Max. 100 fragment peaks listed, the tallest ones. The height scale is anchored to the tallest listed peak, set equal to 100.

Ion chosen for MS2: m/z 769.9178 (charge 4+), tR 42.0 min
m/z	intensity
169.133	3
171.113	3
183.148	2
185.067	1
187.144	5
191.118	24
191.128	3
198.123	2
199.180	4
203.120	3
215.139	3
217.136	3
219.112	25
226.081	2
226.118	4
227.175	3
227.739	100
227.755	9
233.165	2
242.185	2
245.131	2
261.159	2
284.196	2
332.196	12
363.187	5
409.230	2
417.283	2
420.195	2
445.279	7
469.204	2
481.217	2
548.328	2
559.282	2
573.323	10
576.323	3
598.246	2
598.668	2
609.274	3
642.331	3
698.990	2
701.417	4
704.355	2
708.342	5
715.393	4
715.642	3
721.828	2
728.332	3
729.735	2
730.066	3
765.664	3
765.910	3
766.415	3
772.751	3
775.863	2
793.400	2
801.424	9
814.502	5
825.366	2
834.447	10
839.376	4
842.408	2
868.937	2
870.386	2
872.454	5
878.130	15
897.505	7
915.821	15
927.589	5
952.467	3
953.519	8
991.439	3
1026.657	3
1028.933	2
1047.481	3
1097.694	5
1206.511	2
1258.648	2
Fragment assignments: 363.187 (y3 +SEK) | 573.323 (y5 +PI) | 701.417 (y6 +K) | 814.502 (y7 +L) | 927.589 (y8 +L) | 1026.657 (y9 +V) | 1097.694 (y10 +A) | 897.505 (y16++) | 598.668 (y16+++) | 729.735 (y19+++ +HQQ) | 801.424 (y21+++ +SQ) | 834.447 (y22+++ +V) | 878.130 (y23+++ +M) | 915.821 (y24+++ +L) | 953.519 (y25+++ +L) | 715.393 (y25++++) | 219.112 (b2 +AF) | 332.196 (b3 +L) | 445.279 (b4 +L) | 576.323 (b5 +M) | 642.331 (b11++) | 191.118 (a2) | 417.283 (a4) | 548.328 (a5) | 765.664 (parent-NH3++++) | 171.113 (VA internal) | 198.123 (QP-CO internal) | 199.180 (LL-CO internal) | 217.136 (LM-CO internal) | 226.118 (QP internal) | 227.175 (LL internal) | 233.165 (FL-CO internal) | 242.185 (LK internal) | 245.131 (LM internal) | 261.159 (FL internal) | 284.196 (AVL internal) | 469.204 (PQEN internal) | 481.217 (SQHQ internal) | 598.246 (PQENE internal) | 715.642 (y25++++ M+1) | 730.066 (y19+++ M+1) | 765.910 (parent-NH3++++ M+1)
Peptide: AFLLMVSQHQQPQENEVAVLLKPISEK
ID confidence: 99%
Modifications: none
Theoretical neutral mass: 3075.6427 Da
Precursor error: -0.2 ppm
Intensity explained: 55%
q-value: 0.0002
Order not fixed by the main ion series: A1-F2, S7-Q8, H9-Q11, P12-V17, P23-I24, S25-K27

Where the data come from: Proteolysis was carried out with trypsin. The spectra were recorded with HCD fragmentation.